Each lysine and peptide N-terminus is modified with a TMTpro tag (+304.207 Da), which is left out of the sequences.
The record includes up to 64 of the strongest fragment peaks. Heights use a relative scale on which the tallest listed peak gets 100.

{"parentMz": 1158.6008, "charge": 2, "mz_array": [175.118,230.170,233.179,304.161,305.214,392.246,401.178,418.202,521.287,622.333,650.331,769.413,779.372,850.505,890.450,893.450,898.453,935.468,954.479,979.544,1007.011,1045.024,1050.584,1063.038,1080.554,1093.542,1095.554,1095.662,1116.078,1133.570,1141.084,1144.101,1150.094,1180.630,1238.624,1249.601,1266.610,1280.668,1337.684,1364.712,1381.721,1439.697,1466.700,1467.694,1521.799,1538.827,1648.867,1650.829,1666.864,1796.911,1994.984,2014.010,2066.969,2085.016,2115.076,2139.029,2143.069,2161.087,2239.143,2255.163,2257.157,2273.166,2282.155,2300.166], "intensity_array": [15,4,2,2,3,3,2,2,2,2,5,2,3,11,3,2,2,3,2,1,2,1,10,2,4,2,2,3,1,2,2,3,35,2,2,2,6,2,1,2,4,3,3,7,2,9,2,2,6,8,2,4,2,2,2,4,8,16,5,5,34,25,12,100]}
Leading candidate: SEEERTTEAEKNER
Chance of being right: 99%
Calculated monoisotopic mass: 2315.1850 Da
Error: +0.9 ppm
Explained intensity: 31%
Bond coverage: 12 of 13
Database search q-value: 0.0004
Source protein: Moesin (Msn, P26041)
Position in protein: 504-517
Precursor neutral mass: 2315.187 Da
Residues whose order the peaks leave open: T7-E8
Interpreted peaks: 175.118 is y1, 304.161 is y2, 418.202 is y3, 850.505 is y4, 979.544 is y5, 1050.584 is y6, 1280.668 is y8, 1381.721 is y9, 769.413 is y10++, 1666.864 is y11, 898.453 is y12++, 392.246 is b1, 521.287 is b2, 650.331 is b3, 779.372 is b4, 935.468 is b5, 1266.610 is b8, 1466.700 is b10, 1007.011 is b12++, 401.178 is y3-NH3, 1648.867 is y11-H2O, 1063.038 is b13-NH3++, 622.333 is a3, 1150.094 is p-NH3++, 305.214 is whole tag

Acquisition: The sample was taken from Mus musculus. Conditions of this sample: strain: C57BL/6J; genotype: wild type; mixed in run: ages 6, 15, 24 and 30 months. Cleavage enzyme: trypsin. Source instrument: Orbitrap Fusion Lumos.